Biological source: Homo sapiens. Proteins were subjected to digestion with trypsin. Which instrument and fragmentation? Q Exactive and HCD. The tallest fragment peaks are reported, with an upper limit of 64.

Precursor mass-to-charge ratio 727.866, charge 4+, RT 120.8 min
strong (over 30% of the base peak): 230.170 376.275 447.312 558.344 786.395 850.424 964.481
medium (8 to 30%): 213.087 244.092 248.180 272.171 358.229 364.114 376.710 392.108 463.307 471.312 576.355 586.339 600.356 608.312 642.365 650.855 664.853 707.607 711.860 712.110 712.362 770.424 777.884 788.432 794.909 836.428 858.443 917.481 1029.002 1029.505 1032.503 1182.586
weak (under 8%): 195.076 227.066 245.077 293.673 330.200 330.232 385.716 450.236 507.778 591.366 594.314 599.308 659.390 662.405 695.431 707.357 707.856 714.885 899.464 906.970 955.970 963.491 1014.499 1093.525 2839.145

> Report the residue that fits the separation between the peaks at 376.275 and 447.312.
Taking the difference yields 71.037, in agreement with alanine (A), residue mass 71.037.

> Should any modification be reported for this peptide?
Yes, report a TMT 6/10/11-plex tag on the N-terminus, oxidation on M17 and a TMT 6/10/11-plex tag on K20.

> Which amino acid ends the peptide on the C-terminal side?
Lysine, written K.

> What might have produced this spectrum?
(tmt)-QLEEERNSLQDQLDEEM(ox)EAK(tmt) [strong, 90%]

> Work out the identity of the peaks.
{"786.395": "b11^2", "376.275": "y1", "964.481": "b14^2", "230.170": "intact tag", "850.424": "b12^2", "558.344": "y3-H2O", "447.312": "y2", "664.853": "b9^2", "608.312": "b8^2", "712.110": "p-CH4SO^4 13C", "712.362": "p-CH4SO^4 13C2", "358.229": "b1", "1029.505": "b15^2 13C", "1032.503": "y7-CH4SO", "576.355": "y3", "600.356": "b3", "711.860": "p-CH4SO^4", "788.432": "y5-CH4SO", "244.092": "internal-QD", "1029.002": "b15^2", "471.312": "b2", "917.481": "y6-CH4SO", "858.443": "b5", "777.884": "b11-NH3^2", "1093.525": "b16^2", "507.778": "b6^2", "906.970": "b13^2", "955.970": "b14-NH3^2", "330.232": "a1", "245.077": "internal-DE", "659.390": "y4-CH4SO", "599.308": "b8-H2O^2", "227.066": "internal-DE-H2O"}

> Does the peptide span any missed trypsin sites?
The number of missed sites is 1: after R6.

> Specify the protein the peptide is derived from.
Myosin-11 (MYH11, P35749), residues 1340 to 1359.